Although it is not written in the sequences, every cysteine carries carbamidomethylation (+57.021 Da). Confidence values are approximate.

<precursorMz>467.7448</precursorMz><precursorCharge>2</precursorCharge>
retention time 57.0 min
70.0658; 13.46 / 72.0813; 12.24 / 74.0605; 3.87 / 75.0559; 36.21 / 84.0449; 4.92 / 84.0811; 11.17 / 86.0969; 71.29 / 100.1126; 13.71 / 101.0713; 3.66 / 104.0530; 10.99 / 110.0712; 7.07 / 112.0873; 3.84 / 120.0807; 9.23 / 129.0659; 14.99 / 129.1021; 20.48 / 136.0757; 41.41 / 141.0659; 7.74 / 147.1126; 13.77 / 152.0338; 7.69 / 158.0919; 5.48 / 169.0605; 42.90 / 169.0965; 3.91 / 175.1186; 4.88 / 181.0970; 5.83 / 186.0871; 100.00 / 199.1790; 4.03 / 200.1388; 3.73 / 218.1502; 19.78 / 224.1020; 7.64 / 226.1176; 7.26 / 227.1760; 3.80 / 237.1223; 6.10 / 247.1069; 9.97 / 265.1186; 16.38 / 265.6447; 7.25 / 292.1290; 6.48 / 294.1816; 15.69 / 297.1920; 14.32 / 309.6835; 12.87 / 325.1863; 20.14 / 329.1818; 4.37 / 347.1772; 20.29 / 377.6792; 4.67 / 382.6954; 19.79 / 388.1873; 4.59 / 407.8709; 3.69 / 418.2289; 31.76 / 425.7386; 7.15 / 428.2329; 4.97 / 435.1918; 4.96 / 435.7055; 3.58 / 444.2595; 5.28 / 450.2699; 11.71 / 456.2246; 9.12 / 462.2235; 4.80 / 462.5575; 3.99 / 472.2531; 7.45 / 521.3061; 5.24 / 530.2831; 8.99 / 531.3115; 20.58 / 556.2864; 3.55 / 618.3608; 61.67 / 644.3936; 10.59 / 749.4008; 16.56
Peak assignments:
ion	m/z
y1	147.1126
y2	294.1816
y4	450.2699
y5	521.3061
y6	618.3608
y6++	309.6835
y7	749.4008
b2	186.0871
y1-H2O	129.1021
b2-NH3	169.0605
a2	158.0919
int PAG	226.1176
int PAGV	325.1863
int PAGVF	472.2531
imm. P	70.0658
imm. V	72.0813
imm. Q-NH3	84.0449
imm. K-NH3	84.0811
imm. Q	101.0713
imm. M	104.0530
imm. F	120.0807
Best candidate: GQMPAGVFK
Probability correct: 99%
PTMs: none; Elemental formula: C42H67N11O11S; Calculated monoisotopic mass: 933.4742 Da; Mass error: +0.9 ppm; Intensity explained: 45%; Cleavages seen: 6 of 8; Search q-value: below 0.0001; Source protein: Menaquinol:cytochrome c reductase cytochrome c subunit (BATR1942_09140, A0ABM5LYE8); Position in protein: 228-236; Protein's organism: Bacillus atrophaeus; Measured neutral mass: 933.475 Da; Order not fixed by the main ion series: G1-Q2, G6-V7

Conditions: Origin (species): Bacillus atrophaeus ATCC 9372. The sample: strain: ATCC 9372; material: spores; extract: SDS-PAGE single band, trypsin digest. The sample was digested using trypsin. MS instrument: Q Exactive HF.